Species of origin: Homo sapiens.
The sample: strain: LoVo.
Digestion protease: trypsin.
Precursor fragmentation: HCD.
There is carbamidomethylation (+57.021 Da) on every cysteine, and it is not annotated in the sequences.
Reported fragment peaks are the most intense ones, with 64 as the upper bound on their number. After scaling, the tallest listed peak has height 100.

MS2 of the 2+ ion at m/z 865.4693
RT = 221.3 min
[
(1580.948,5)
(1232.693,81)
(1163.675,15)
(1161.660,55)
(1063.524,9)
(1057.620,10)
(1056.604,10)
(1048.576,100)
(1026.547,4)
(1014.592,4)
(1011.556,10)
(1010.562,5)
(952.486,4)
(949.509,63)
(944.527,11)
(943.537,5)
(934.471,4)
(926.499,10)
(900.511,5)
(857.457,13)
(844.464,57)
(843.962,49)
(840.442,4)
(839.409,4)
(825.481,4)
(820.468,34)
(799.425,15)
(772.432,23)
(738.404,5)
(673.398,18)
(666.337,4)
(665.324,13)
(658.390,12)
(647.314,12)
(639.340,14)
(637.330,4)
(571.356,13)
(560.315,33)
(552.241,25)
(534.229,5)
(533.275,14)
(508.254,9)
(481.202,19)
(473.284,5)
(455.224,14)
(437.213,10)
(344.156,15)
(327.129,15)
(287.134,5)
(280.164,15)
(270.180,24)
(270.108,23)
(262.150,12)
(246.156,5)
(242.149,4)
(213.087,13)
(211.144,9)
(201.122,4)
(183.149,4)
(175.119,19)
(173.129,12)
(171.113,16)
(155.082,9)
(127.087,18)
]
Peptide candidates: {"GPDGK(carb)AIVEFLSNLAR": "65%", "(carb)-GPDGKAIVEFLSNLAR": "35%"}
The peaks do not settle the modification site.
Precursor neutral mass: 1728.924 Da
Labelled peaks (top candidate): a2 (127.087) | b2 (155.082) | internal LS-CO (173.129) | y1 (175.119) | internal LS (201.122) | internal PD (213.087) | y2 (246.156) | b3 (270.108) | b4 (327.129) | internal DGK(carb) (344.156) | y4 (473.284) | b5-NH3 (481.202) | b6-NH3 (552.241) | y5 (560.315) | b7-NH3 (665.324) | y6 (673.398) | y7 (820.468) | y8 (949.509) | y9 (1048.576) | y10 (1161.660) | y11 (1232.693)